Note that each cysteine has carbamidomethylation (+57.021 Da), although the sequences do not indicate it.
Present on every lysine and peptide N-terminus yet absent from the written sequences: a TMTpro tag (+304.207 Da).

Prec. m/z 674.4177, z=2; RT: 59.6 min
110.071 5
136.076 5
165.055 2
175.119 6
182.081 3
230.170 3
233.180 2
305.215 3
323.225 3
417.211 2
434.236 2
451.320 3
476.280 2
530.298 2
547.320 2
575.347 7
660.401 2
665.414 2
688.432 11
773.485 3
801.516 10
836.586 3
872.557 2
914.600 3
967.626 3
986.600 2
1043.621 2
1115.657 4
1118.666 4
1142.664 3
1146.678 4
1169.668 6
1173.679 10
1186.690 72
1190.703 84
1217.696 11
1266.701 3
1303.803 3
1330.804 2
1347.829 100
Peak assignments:
1347.829,precursor
688.432,b4
801.516,b5
575.347,b3
175.119,y1
914.600,b6
773.485,y7
305.215,whole tag
476.280,b2
434.236,y4
660.401,y6
665.414,precursor-H2O++
986.600,y9
872.557,y8
417.211,y4-NH3
547.320,y5
530.298,y5-NH3
ID: GNVILIGTTR, probability 90%
Mods: only the fixed ones | Intensity explained: 40% | Protein: Echinoderm microtubule-associated protein-like 1 (Eml1, Q4V8C3) | Protein's organism: Rattus norvegicus | Precursor neutral mass: 1346.821 Da

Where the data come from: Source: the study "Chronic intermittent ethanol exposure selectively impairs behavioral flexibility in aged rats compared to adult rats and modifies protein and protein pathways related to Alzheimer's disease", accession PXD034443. The sample originates from Rattus norvegicus. Sample details: material: hippocampus; time: aged (70 weeks old at start); tmt mix: ethanol gavage and water gavage rats; fraction: 13. Enzymatic digestion was performed using trypsin. Instrument of acquisition: Q Exactive HF.